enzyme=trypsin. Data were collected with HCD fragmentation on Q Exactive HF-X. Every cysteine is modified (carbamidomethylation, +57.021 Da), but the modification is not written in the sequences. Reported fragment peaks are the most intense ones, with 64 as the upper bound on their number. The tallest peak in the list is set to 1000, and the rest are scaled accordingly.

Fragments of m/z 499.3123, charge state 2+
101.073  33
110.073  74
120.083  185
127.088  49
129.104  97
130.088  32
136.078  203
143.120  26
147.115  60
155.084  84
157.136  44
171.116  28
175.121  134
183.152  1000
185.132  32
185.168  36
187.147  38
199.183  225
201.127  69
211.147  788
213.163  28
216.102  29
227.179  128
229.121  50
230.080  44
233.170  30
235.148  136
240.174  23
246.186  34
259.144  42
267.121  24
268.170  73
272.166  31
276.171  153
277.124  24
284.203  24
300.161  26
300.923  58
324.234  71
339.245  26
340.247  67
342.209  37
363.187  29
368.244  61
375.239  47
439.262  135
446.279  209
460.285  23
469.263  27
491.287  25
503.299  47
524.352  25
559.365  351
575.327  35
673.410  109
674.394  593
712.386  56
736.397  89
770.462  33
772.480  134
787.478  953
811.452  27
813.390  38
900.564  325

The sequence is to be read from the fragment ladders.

Neutral precursor mass: 996.610 Da, from m/z 499.3123 at charge 2+.

y series, read from the C-terminus, starting from water plus a proton (19.018):
y1 175.121: +156.103 = R
y2 276.171: +101.050 = T
y3 375.239: +99.068 = V
y4 446.279: +71.040 = A
y5 559.365: +113.086 = L/I
y6 674.394: +115.029 = D
y7 787.478: +113.084 = L/I
y8 900.564: +113.086 = L/I
Gap between the last y ion and the whole peptide (MH+): 97.05 = P

The b ladder begins at 1.007 (a proton) and is read from the N-terminus:
b2 211.147: +210.140 = a gap that may be L/I + P (this step gives no order)
b3 324.234: +113.087 = L/I
b4 439.262: +115.028 = D

Match = PLIDIAVTR, mass (calc.) = 996.597 Da. Caveat: nothing in these steps tells L from I.

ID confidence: confident, 99%
Annotated peaks:
143.120: internal AV-CO
157.136: internal IA-CO
171.116: internal AV
175.121: y1
183.152: a2
185.132: internal IA
199.183: internal LI-CO
201.127: internal VT
211.147: b2
227.179: internal LI
229.121: internal ID
259.144: y2-NH3
272.166: internal AVT
276.171: y2
284.203: internal IAV
300.161: internal DIA
324.234: b3
342.209: internal LID
375.239: y3
439.262: b4
446.279: y4
559.365: y5
674.394: y6
787.478: y7
900.564: y8